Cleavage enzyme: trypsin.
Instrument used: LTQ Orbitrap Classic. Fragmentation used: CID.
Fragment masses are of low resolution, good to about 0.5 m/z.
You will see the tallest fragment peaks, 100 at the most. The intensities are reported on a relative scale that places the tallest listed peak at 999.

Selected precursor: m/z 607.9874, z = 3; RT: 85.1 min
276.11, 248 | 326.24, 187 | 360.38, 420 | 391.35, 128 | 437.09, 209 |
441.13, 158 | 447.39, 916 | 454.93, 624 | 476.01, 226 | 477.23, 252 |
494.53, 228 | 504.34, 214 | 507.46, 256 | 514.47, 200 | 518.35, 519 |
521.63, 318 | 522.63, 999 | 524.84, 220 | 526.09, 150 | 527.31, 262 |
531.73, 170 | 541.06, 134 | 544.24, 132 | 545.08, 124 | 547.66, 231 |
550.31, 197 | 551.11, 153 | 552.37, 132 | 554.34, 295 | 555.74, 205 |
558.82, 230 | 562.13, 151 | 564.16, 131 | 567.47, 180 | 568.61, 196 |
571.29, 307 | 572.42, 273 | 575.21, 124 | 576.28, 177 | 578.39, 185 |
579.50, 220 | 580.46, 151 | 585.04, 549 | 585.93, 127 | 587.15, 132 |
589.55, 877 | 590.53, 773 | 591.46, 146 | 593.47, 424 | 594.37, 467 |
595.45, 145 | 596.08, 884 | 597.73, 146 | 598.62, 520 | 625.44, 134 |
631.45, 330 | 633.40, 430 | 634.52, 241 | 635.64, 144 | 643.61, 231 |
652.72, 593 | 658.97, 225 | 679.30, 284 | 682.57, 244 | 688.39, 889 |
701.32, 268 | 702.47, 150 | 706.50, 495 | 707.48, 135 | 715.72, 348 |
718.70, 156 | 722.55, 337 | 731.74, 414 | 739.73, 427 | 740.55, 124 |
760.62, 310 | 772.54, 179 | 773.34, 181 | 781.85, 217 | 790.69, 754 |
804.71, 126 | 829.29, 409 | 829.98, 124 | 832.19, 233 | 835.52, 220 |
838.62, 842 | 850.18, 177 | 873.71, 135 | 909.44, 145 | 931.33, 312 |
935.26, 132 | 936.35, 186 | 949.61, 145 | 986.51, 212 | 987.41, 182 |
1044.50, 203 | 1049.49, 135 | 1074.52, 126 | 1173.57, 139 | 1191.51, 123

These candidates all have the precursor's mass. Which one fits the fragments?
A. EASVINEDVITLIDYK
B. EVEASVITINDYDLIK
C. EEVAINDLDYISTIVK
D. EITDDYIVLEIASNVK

Answer: D

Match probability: 0.99
Peak assignments:
ion	m/z
b3-H2O	326.24
y3	360.38
y4	447.39
y5	518.35
y6	631.45
b11^2+	652.72
y12^2+	682.57
b12^2+	688.39
y13^2+	739.73
y7	760.62
y14^2+	790.69
b15^2+	838.62
y8	873.71
b8	949.61